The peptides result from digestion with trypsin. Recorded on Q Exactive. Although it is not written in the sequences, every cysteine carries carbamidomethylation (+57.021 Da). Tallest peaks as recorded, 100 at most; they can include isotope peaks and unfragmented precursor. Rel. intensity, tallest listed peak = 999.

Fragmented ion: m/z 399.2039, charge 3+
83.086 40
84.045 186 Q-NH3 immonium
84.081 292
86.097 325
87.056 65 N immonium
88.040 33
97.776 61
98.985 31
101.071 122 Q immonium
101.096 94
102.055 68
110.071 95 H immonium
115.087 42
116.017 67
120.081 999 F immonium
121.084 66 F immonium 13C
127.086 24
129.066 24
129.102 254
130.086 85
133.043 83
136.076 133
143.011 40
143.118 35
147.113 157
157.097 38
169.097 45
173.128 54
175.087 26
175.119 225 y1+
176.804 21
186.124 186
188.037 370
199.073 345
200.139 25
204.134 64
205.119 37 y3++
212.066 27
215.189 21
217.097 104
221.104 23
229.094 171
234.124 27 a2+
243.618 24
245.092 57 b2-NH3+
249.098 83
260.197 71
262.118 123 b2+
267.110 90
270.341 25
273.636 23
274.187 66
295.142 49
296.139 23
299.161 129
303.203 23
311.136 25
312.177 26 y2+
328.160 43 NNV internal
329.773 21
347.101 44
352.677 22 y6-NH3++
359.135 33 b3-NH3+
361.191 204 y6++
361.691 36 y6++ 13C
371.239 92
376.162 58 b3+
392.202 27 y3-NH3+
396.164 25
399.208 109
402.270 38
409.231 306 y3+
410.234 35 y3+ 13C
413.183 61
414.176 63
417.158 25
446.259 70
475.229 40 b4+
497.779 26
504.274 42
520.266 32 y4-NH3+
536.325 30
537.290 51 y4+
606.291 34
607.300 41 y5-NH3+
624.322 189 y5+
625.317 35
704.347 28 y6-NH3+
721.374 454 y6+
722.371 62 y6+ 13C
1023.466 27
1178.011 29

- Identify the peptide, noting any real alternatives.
  FNNVPSQPHR (0.99)

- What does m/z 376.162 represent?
  Peak m/z 376.162 -> b3+: the first 3 residues (FNN), charge 1+.

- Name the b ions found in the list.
  b2, b3 and b4.

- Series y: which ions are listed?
  y1, y2, y3, y4, y5 and y6.

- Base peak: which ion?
  The ion F immonium gives the peak at m/z 120.081; it corresponds to the immonium ion of phenylalanine.